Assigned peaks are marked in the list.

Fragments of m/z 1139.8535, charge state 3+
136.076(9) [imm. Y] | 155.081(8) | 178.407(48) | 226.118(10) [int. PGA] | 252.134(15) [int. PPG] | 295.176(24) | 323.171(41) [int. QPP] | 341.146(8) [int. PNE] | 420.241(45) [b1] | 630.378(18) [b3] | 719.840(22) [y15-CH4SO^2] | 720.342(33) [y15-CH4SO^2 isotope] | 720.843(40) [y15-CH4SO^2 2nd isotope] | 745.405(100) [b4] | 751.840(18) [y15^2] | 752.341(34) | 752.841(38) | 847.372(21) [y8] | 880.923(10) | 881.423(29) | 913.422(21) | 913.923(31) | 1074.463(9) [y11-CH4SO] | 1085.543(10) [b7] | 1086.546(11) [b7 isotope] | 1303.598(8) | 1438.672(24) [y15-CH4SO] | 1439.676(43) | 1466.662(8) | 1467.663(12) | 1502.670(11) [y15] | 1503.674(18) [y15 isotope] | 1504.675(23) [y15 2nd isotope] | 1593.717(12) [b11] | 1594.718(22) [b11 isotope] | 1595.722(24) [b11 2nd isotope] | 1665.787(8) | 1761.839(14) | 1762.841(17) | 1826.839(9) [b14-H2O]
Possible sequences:
1) [TMTpro]-DPLDPNEC[Carbamidomethyl]GYQPPGAPPGLGSM[Oxidation]PSSSC[Carbamidomethyl]GPR - toss-up
Measured neutral mass: 3416.539 Da

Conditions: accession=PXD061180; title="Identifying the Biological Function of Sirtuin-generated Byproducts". This one is from Homo sapiens. Sample conditions: strain: HCT116; material: cell lysate; extract: soluble fraction after 48-58 °C heat gradient; multiplexed treatments: water control, O-acetyl-ADP-ribose, ADP-ribose, nicotinamide, NAD, AMP (1 mM each). Proteins were digested with trypsin. Mass spectrometer Orbitrap Fusion Lumos, fragmentation HCD.